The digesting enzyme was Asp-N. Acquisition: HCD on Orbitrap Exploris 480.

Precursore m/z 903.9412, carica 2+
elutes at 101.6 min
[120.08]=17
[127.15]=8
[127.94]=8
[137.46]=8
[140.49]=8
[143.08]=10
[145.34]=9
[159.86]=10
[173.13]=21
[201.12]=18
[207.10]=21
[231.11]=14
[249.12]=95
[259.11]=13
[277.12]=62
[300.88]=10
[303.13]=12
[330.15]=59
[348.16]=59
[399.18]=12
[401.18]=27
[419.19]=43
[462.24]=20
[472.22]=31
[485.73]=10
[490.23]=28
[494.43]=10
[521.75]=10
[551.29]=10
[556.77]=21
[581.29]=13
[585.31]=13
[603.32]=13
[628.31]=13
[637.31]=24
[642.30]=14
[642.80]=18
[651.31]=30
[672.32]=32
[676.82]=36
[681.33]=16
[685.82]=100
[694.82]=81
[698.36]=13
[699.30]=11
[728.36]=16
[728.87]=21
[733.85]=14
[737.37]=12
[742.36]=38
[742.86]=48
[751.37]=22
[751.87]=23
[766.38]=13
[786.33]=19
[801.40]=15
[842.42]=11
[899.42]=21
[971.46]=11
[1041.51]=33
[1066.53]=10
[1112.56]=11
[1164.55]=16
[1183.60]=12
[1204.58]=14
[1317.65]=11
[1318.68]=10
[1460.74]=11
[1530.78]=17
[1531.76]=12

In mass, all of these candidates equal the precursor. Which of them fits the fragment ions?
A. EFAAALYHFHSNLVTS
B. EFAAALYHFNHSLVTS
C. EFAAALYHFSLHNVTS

Answer: B
Count the b and y ions that match: 13 for A, 15 for B and 12 for C.

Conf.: firm, 99%
Assigned peaks:
| m/z | ion |
|---|---|
| 685.82 | b12-18^2+ |
| 249.12 | a2 |
| 694.82 | b12^2+ |
| 277.12 | b2 |
| 330.15 | b3-18 |
| 348.16 | b3 |
| 742.86 | b13-17^2+ |
| 419.19 | b4 |
| 742.36 | b13-18^2+ |
| 1041.51 | y9 |
| 472.22 | b5-18 |
| 651.31 | b11^2+ |
| 490.23 | b5 |
| 401.18 | b4-18 |
| 751.87 | b13^2+ 13C |
| 751.37 | b13^2+ |
| 207.10 | y2 |
| 173.13 | int. SL-28 |
| 462.24 | a5 |
| 642.80 | b11-18^2+ 13C |
| 201.12 | int. SL |
| 120.08 | F immonium |
| 1530.78 | y14 |
| 1164.55 | b10 |
| 642.30 | b11-18^2+ |
| 1204.58 | y10 |
| 259.11 | b2-18 |
| 766.38 | b7 |
| 603.32 | b6 |
| 585.31 | b6-18 |
| 399.18 | int. HFN |
| 842.42 | b15-18^2+ |
| 1317.65 | y11 |
| 143.08 | int. AA |